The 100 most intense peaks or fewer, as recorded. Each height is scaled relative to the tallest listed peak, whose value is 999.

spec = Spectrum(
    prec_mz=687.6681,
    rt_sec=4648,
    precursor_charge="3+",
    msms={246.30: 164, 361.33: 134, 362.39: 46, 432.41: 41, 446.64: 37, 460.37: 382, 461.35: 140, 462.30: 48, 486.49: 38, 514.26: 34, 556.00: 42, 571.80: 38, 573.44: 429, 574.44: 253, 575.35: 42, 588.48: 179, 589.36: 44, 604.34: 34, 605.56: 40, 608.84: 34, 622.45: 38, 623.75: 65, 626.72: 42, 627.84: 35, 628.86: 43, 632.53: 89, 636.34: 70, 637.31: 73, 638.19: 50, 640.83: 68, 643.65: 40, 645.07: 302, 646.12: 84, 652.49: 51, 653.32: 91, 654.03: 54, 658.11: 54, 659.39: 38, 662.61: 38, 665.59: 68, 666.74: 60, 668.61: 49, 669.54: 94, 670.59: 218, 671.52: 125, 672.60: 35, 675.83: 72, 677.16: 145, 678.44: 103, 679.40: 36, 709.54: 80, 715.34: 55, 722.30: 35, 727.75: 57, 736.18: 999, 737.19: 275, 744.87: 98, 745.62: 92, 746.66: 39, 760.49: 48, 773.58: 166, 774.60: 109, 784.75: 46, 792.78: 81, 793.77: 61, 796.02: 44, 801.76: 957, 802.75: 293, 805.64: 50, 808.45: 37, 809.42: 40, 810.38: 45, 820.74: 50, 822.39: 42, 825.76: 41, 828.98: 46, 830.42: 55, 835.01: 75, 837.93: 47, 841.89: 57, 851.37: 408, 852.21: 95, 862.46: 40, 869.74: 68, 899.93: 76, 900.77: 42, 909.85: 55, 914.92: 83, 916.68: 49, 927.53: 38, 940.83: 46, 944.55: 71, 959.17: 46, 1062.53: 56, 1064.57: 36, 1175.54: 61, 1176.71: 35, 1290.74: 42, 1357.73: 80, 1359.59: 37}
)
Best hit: VNDSNC(cam)DQELLSLLVDAR
Estimated confidence: 90%
Could also be: n/a
Mods: carbamidomethylation on C6
Theoretical neutral mass: 2059.9844 Da
Precursor mass error: -1.0 ppm
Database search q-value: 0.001
Protein match: Neuroblastoma amplified sequence (Nbas, E9Q411)
Residues: 2266-2283
Taxon: Mus musculus
Measured neutral mass: 2059.982 Da
Order taken from the database: V1-E9, S12-L13, A17-R18
Fragment ions:
246.30: y(2)
361.33: y(3)
362.39: y(3) iso1
460.37: y(4)
461.35: y(4) iso1
573.44: y(5)
588.48: b(10)^2
645.07: b(11)^2
669.54: y(6)-17
736.18: b(13)-18^2
744.87: b(13)^2
773.58: y(7)
792.78: b(14)-18^2
801.76: b(14)^2
851.37: b(15)^2
1062.53: b(9)
1175.54: b(10)
1176.71: b(10) iso1
1357.73: b(12)-18

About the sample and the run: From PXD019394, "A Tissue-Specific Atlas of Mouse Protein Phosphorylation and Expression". Sample species: Mus musculus. The sample: run type: fraction series; material: brain; extract: whole proteome, in-gel tryptic digest; fraction: 2. Enzyme used for proteolysis: trypsin. Note that the data were acquired on LTQ Orbitrap with CID fragmentation. Fragment tolerance: 0.5 m/z.